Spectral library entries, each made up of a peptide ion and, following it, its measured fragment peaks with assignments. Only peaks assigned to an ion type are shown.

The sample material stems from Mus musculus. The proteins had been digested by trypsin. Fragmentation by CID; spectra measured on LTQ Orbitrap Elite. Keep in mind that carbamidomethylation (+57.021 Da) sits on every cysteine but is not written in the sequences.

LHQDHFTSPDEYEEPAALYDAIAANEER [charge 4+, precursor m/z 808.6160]
m/z 304.1601 (5) = y2;
m/z 530.2214 (5) = y4-NH3;
m/z 547.2449 (39) = y4;
m/z 601.2601 (10) = y5-NH3;
m/z 618.2838 (69) = y5;
m/z 654.2831 (4) = b11++;
m/z 672.2999 (6) = y6-NH3;
m/z 689.3207 (53) = y6;
m/z 694.3167 (4) = b18+++;
m/z 694.6517 (7) = b18+++ isotope;
m/z 735.8136 (5) = b12++;
m/z 785.3904 (5) = y7-NH3;
m/z 787.0139 (10) = b20+++;
m/z 802.4005 (26) = y7;
m/z 810.6777 (8) = b21+++;
m/z 811.0167 (20) = b21+++ isotope;
m/z 848.3850 (25) = b22+++;
m/z 848.7182 (59) = b22+++ isotope;
m/z 864.8593 (11) = b14++;
m/z 872.0703 (57) = b23+++;
m/z 872.3964 (100) = y16-H2O++;
m/z 873.4252 (8) = y8;
m/z 895.7450 (21) = b24+++;
m/z 933.7462 (5) = b25+++;
m/z 976.7680 (7) = b26+++;
m/z 984.4237 (6) = b17++;
m/z 984.9236 (10) = b17++ isotope;
m/z 988.4573 (5) = y9;
m/z 1019.7888 (6) = b27+++;
m/z 1040.9669 (21) = b18++;
m/z 1151.5103 (4) = y10;
m/z 1179.9955 (6) = b20++;
m/z 1215.5358 (27) = b21++;
m/z 1216.0328 (47) = b21++ isotope
Probability: 0.99

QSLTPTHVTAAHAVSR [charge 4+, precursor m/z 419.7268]
m/z 262.1514 (7) = y2;
m/z 285.1609 (12) = y5++;
m/z 312.1545 (7) = b3-NH3;
m/z 320.6796 (5) = y6++;
m/z 350.1927 (62) = y10+++;
m/z 356.1978 (7) = y7++;
m/z 361.2208 (32) = y3;
m/z 374.1921 (33) = b7-H2O++;
m/z 383.8755 (5) = y11+++;
m/z 406.7216 (55) = y8++;
m/z 412.2195 (9) = b4-H2O;
m/z 413.2020 (67) = b4-NH3;
m/z 415.2236 (19) = parent-H2O++++;
m/z 415.4747 (42) = parent-NH3++++;
m/z 415.7255 (65) = parent-NH3++++ isotope;
m/z 416.2262 (65) = y12+++;
m/z 416.5601 (100) = y12+++ isotope;
m/z 423.7268 (13) = b8-H2O++;
m/z 432.2558 (65) = y4;
m/z 449.9088 (40) = y13+++;
m/z 456.2560 (60) = y9++;
m/z 487.6027 (14) = y14+++;
m/z 487.9373 (16) = y14+++ isotope;
m/z 509.7693 (12) = b10-H2O++;
m/z 516.6120 (6) = y15+++;
m/z 524.7848 (38) = y10++;
m/z 536.2816 (6) = internal PTHVT;
m/z 545.2872 (41) = b11-H2O++;
m/z 575.3080 (9) = y11++;
m/z 610.3159 (14) = b6-H2O;
m/z 623.8360 (7) = y12++
Probability: 0.99

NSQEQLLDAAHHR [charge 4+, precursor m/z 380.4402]
m/z 273.8123 (9) = y7+++;
m/z 296.1595 (2) = y5++;
m/z 311.5069 (6) = y8+++;
m/z 330.1422 (1) = b3;
m/z 353.6726 (40) = y6++;
m/z 410.2148 (100) = y7++;
m/z 439.8939 (3) = y11+++;
m/z 459.1825 (5) = b4;
m/z 466.7569 (54) = y8++;
m/z 468.9047 (3) = y12+++;
m/z 522.2723 (2) = y9-NH3++;
m/z 530.7864 (2) = y9++;
m/z 569.2307 (4) = b5-H2O;
m/z 570.2209 (3) = b5-NH3;
m/z 587.2418 (23) = b5;
m/z 683.3009 (3) = b6-NH3;
m/z 700.3249 (7) = b6
Probability: 0.99

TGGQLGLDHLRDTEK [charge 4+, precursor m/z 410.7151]
m/z 131.0817 (5) = a2;
m/z 147.1130 (2) = y1;
m/z 159.0766 (10) = b2;
m/z 186.0876 (8) = internal GQ;
m/z 198.0876 (5) = b3-H2O;
m/z 216.0981 (3) = b3;
m/z 243.1092 (7) = internal GGQ;
m/z 299.1720 (3) = internal GQL;
m/z 300.1631 (9) = y7+++;
m/z 326.1459 (3) = b4-H2O;
m/z 338.5056 (3) = y8+++;
m/z 344.1570 (22) = b4;
m/z 356.1935 (4) = internal GGQL;
m/z 376.1999 (6) = y9+++;
m/z 381.2114 (4) = y6++;
m/z 395.2076 (20) = y10+++;
m/z 432.9026 (17) = y11+++;
m/z 440.2182 (2) = b9++;
m/z 449.7415 (16) = y7++;
m/z 457.2416 (4) = b5;
m/z 475.5888 (4) = y12+++;
m/z 494.5958 (67) = y13+++;
m/z 496.2514 (6) = b6-H2O;
m/z 498.2485 (3) = y8-H2O++;
m/z 498.5833 (10) = b14+++;
m/z 507.2549 (38) = y8++;
m/z 513.6031 (92) = y14+++;
m/z 554.7922 (2) = y9-H2O++;
m/z 563.7969 (37) = y9++;
m/z 583.3031 (5) = y10-H2O++;
m/z 592.3079 (100) = y10++;
m/z 639.8426 (3) = y11-H2O++;
m/z 648.8500 (45) = y11++;
m/z 704.3655 (3) = y12-NH3++
Probability: 0.99